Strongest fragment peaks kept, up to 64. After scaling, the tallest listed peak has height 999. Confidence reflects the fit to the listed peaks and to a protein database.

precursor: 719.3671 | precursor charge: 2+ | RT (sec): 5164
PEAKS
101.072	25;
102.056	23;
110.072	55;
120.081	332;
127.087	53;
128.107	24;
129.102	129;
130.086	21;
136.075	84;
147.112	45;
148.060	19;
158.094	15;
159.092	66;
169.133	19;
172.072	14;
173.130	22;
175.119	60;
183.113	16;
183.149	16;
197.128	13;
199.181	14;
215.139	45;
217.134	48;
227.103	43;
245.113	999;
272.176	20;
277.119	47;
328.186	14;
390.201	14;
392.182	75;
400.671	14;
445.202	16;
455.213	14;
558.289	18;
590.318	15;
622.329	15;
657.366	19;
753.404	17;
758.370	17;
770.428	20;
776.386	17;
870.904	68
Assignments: y1 = 148.060; y2 = 245.113; y3 = 392.182; b2 = 215.139; b5 = 558.289; y2-H2O = 227.103; b2-H2O = 197.128; int. FE = 277.119; int. DVI = 328.186; int. IFE = 390.201; int. TGK[Carbamyl]D = 445.202; E immonium = 102.056; F immonium = 120.081
ID: LTGK[Carbamyl]DVIFEFPE
Confidence in the match: highly likely, 90%
Molecular formula: C67H100N14O21 | Calculated mass: 1436.7187 Da | Error: +0.6 ppm | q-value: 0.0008 | Source protein: 40S ribosomal protein S7 (DPMN_084510, A0A9D3YB52) | Species: Dreissena polymorpha | Precursor neutral mass: 1436.720 Da | Residues whose order the peaks leave open: L1-T2, G3-D5, V6-E9

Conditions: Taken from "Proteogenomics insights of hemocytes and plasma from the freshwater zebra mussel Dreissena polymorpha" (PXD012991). Sample: Dreissena polymorpha. Proteins were subjected to digestion with trypsin. For these measurements the instrument was Q Exactive.